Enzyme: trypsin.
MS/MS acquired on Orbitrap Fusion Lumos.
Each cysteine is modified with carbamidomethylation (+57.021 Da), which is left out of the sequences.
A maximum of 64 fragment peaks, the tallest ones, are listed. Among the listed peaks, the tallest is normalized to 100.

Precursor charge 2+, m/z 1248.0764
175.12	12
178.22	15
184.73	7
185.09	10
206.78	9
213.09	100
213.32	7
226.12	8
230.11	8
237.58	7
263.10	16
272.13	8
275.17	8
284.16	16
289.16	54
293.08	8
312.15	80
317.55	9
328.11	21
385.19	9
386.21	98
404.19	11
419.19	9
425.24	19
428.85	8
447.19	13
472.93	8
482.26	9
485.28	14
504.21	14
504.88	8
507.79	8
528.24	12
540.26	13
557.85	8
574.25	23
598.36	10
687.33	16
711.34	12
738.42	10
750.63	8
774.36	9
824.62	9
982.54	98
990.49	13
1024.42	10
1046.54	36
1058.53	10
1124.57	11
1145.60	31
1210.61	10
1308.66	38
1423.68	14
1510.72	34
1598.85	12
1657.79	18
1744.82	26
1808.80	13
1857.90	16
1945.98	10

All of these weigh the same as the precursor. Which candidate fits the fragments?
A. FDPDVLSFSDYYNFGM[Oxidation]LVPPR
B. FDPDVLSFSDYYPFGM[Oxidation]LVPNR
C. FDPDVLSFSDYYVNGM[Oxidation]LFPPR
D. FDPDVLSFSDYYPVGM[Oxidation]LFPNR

B
Matched ions (b and y): 7 for A, 11 for B, 7 for C and 9 for D.

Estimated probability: 99%
Fragment ions: 386.21 (y3) | 982.54 (y9-CH4SO) | 312.15 (internal PDV) | 289.16 (y2) | 1308.66 (y11-CH4SO) | 1046.54 (y9) | 1510.72 (y13-CH4SO) | 1145.60 (y10-CH4SO) | 1744.82 (y15-CH4SO) | 574.25 (b5) | 328.11 (internal DPD) | 425.24 (internal PDVL) | 1657.79 (y14-CH4SO) | 263.10 (b2) | 687.33 (b6) | 1857.90 (y16-CH4SO) | 1423.68 (y12-CH4SO) | 485.28 (y4) | 1808.80 (y15) | 175.12 (y1) | 598.36 (y5) | 738.42 (y7-CH4SO) | 774.36 (b7) | 272.13 (y2-NH3)